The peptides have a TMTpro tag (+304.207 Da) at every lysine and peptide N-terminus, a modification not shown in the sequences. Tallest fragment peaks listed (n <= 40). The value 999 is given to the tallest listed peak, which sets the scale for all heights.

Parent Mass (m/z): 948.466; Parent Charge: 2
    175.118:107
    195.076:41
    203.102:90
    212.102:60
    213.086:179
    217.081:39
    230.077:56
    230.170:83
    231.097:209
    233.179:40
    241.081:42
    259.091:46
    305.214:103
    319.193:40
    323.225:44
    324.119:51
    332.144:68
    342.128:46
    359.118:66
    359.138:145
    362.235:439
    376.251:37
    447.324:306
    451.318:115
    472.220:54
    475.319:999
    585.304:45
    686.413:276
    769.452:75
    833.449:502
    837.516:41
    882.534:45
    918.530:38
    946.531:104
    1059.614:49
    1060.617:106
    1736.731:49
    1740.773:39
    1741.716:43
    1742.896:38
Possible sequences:
  GIPNM(+15.99)LLNDEETET - high, 90%
Modifications: oxidation on M5
Formula: C73[13C]7H131N17[15N]2O31S
Explained intensity: 74%
Bonds covered: 6 of 13
Species: Mus musculus
Observed mass: 1894.917 Da
Fragment annotation: 475.319 b2 | 833.449 b5 | 362.235 b1 | 447.324 a2 | 686.413 b4 | 231.097 y2-H2O | 359.138 PNM(+15.99) internal | 946.531 b6 | 305.214 whole tag | 769.452 b5-CH4SO | 332.144 y3-H2O | 359.118 NDE internal | 212.102 PN internal | 230.077 ND internal | 472.220 IPNM(+15.99) internal | 1059.614 b7 | 259.091 EE internal | 882.534 b6-CH4SO | 585.304 PNM(+15.99)LL internal | 241.081 EE-H2O internal

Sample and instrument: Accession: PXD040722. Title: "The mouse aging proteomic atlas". The sample was taken from Mus musculus. Experimental condition: strain: C57BL/6J; genotype: wild type; mixed in run: ages 6, 15, 24 and 30 months. Cleavage enzyme: trypsin. Instrument for these spectra: Orbitrap Fusion Lumos.